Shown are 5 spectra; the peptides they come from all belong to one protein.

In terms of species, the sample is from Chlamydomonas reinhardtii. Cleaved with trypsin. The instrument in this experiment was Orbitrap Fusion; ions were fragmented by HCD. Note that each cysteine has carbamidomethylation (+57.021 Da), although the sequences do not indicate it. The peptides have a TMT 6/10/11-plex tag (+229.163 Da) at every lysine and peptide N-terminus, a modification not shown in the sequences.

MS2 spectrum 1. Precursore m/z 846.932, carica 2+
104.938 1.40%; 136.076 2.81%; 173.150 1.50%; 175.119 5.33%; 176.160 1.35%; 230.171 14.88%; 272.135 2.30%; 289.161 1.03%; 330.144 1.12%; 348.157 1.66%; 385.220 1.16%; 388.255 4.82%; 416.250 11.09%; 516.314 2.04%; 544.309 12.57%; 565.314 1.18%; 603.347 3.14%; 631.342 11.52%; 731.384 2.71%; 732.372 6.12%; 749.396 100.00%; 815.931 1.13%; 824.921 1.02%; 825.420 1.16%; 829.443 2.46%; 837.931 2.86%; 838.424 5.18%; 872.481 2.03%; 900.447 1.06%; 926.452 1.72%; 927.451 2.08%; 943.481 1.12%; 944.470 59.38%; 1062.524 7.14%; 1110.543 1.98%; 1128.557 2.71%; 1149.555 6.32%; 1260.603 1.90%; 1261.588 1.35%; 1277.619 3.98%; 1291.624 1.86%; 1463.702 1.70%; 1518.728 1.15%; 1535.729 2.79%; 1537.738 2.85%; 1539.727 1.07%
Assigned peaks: y_1 (175.119), y_2 (289.161), y_4 (565.314), y_6 (749.396), y_9 (1062.524), y_10 (1149.555), y_11 (1277.619), b_1 (416.250), b_2 (544.309), b_3 (631.342), b_5 (829.443), b_6 (944.470), b_8 (1128.557), b_9 (1291.624), y_2-NH3 (272.135), y_3-NH3 (385.220), y_6-H2O (731.384), y_6-NH3 (732.372), b_6-H2O (926.452), b_6-NH3 (927.451), b_8-H2O (1110.543), a_1 (388.255), a_2 (516.314), a_3 (603.347), parent-H2O++ (837.931), parent-NH3++ (838.424), internal PSY-H2O (330.144), internal PSY (348.157), immonium Y (136.076), intact tag (230.171)
Best match: WQSPTDPSYLNR
Confidence: 99%

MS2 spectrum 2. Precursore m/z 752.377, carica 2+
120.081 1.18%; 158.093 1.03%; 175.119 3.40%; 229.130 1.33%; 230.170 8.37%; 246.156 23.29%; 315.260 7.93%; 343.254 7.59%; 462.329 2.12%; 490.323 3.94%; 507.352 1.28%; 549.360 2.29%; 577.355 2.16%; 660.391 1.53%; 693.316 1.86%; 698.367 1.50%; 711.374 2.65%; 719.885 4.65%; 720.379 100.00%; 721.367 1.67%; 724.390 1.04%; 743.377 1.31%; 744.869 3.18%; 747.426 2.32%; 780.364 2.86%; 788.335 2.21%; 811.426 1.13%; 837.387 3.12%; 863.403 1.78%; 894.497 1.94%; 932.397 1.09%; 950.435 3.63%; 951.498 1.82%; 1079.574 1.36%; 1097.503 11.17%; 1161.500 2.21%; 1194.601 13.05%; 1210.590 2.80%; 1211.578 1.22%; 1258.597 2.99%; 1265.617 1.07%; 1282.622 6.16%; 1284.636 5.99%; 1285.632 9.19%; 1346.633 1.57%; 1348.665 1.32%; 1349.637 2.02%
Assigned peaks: y_1 (175.119), y_2 (246.156), y_7 (780.364), y_10 (1161.500), b_1 (343.254), b_2 (490.323), b_3 (577.355), b_4 (724.390), b_5 (811.426), b_9 (1258.597), y_1-NH3 (158.093), y_2-NH3 (229.130), y_8-CH4SO (863.403), y_9-CH4SO (950.435), y_10-CH4SO (1097.503), b_4-CH4SO (660.391), b_5-CH4SO (747.426), b_6-CH4SO (894.497), b_8-CH4SO (1079.574), b_9-CH4SO (1194.601), a_1 (315.260), a_2 (462.329), a_3 (549.360), parent-CH4SO++ (720.379), parent-H2O++ (743.377), immonium F (120.081), intact tag (230.170)
Best match: IFSM(+15.99)SFGQDAR
Confidence: 99%

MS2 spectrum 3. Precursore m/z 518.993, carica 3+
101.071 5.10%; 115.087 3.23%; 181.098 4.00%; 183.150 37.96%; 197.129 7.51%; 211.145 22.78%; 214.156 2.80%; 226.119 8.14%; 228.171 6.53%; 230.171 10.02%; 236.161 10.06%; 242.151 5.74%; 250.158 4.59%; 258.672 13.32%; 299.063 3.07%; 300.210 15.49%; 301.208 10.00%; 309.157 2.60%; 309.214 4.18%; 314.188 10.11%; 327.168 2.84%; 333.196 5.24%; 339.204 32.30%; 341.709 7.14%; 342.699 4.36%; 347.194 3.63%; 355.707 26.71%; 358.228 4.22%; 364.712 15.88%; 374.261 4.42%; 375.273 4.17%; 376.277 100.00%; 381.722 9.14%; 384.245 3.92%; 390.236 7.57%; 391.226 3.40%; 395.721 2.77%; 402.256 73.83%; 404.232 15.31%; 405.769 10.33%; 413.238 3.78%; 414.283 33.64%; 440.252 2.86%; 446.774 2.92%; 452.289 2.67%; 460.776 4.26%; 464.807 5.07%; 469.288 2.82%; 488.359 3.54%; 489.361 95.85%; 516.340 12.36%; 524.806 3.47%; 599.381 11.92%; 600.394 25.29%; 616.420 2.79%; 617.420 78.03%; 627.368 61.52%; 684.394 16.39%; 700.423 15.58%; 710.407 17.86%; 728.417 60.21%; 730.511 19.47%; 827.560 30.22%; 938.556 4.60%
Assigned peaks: y_1 (376.277), y_2 (489.361), y_3 (617.420), y_3++ (309.214), y_4 (730.511), y_5 (827.560), y_5++ (414.283), y_6++ (464.807), b_1 (301.208), b_2 (402.256), b_4 (627.368), b_5 (728.417), b_7 (938.556), y_3-NH3 (600.394), y_5-NH3++ (405.769), b_2-H2O (384.245), b_5-H2O (710.407), a_2 (374.261), a_5 (700.423), internal PL-CO (183.150), internal PL (211.145), internal LQ-CO (214.156), internal PQ (226.119), internal LQ (242.151), internal TPQ-H2O (309.157), internal TPQ (327.168), internal PLQ (339.204), internal QTPL (440.252), internal PLQI (452.289), immonium Q (101.071), intact tag (230.171)
Best match: ATPQTPLQIK
Confidence: 99%

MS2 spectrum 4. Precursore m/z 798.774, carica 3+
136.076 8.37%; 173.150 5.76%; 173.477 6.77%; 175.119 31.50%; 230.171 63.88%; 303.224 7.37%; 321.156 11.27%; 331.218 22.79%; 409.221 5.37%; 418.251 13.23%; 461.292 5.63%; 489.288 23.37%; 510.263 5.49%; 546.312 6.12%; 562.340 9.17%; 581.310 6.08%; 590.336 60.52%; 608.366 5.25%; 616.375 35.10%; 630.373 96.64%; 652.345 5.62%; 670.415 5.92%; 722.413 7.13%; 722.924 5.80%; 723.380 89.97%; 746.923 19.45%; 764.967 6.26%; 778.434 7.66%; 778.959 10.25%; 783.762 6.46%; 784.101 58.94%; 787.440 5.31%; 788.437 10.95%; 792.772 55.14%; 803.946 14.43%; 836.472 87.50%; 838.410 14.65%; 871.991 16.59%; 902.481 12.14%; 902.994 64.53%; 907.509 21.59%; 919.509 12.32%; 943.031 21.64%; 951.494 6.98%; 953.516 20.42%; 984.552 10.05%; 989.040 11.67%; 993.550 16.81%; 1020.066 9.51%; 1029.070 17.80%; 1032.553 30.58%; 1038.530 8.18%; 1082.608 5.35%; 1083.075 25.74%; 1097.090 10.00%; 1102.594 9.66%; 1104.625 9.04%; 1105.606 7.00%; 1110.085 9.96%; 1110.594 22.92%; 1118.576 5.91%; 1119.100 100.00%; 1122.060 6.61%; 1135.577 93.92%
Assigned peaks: y_1 (175.119), y_3 (409.221), y_4 (510.263), y_5 (581.310), y_6 (652.345), y_7 (723.380), y_8 (838.410), y_9 (951.494), y_10 (1038.530), y_11 (1135.577), y_12++ (746.923), y_13++ (803.946), y_15++ (902.994), y_16++ (953.516), y_17++ (989.040), y_18++ (1032.553), b_1 (331.218), b_2 (418.251), b_3 (489.288), b_4 (590.336), b_6 (788.437), b_7 (902.481), b_8++ (630.373), b_10++ (722.413), b_11++ (778.959), b_12++ (836.472), b_13++ (871.991), b_14++ (907.509), b_15++ (943.031), b_16++ (993.550), b_17++ (1029.070), b_18++ (1110.594), y_2-NH3 (321.156), b_16-H2O++ (984.552), b_17-H2O++ (1020.066), a_1 (303.224), a_3 (461.292), a_4 (562.340), parent-H2O+++ (792.772), internal PTNK (670.415), immonium Y (136.076), intact tag (230.171)
Best match: TSATPTNKPSLDAAATAYR
Confidence: 99%

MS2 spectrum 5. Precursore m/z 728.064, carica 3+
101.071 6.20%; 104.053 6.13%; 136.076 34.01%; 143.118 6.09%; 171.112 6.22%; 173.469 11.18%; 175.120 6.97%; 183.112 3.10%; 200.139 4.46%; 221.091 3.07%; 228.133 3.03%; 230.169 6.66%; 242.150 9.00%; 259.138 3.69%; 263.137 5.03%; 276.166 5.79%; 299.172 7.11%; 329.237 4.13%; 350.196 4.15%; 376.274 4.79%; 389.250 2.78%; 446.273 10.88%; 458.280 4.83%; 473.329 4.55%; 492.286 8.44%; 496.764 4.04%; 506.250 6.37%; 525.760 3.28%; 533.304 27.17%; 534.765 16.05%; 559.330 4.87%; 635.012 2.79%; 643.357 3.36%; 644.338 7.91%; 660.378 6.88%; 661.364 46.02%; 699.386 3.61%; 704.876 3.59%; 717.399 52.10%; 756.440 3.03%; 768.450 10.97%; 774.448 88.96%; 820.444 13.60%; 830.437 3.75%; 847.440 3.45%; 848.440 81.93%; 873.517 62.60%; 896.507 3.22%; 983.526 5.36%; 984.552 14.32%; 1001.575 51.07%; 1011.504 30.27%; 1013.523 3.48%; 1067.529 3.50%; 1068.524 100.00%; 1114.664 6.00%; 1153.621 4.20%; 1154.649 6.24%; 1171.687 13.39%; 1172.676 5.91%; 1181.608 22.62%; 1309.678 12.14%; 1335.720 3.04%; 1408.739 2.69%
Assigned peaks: y_1 (175.120), y_2 (276.166), y_3 (389.250), y_4 (446.273), y_5 (533.304), y_6 (661.364), y_7 (774.448), y_8 (873.517), y_9 (1001.575), y_10 (1114.664), y_11 (1171.687), b_1 (329.237), b_2 (458.280), b_3 (559.330), b_4 (660.378), b_5 (717.399), b_6 (848.440), b_7 (1011.504), b_8 (1068.524), b_9 (1181.608), b_10 (1309.678), b_11 (1408.739), y_2-NH3 (259.138), y_6-H2O (643.357), y_6-NH3 (644.338), y_7-H2O (756.440), y_9-NH3 (984.552), y_9-H2O++ (492.286), y_11-NH3 (1154.649), b_5-H2O (699.386), b_6-H2O (830.437), a_6 (820.444), a_9 (1153.621), internal GL-CO (143.118), internal GL (171.112), internal QV-CO (200.139), internal YG (221.091), internal QV (228.133), internal LQ (242.150), internal GLQ (299.172), immonium Q (101.071), immonium M (104.053), immonium Y (136.076), intact tag (230.169)
Best match: VETTGMYGLQVIQSGITR
Confidence: 99%

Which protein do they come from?
Subtilase-like serine protease (VLE, A9ZNH0).

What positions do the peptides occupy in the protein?
IFSMSFGQDAR (355-365), TSATPTNKPSLDAAATAYR (366-384), ATPQTPLQIK (507-516), VETTGMYGLQVIQSGITR (635-652), WQSPTDPSYLNR (704-715).

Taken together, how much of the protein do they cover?
Covered residues: 70/1117 (6%).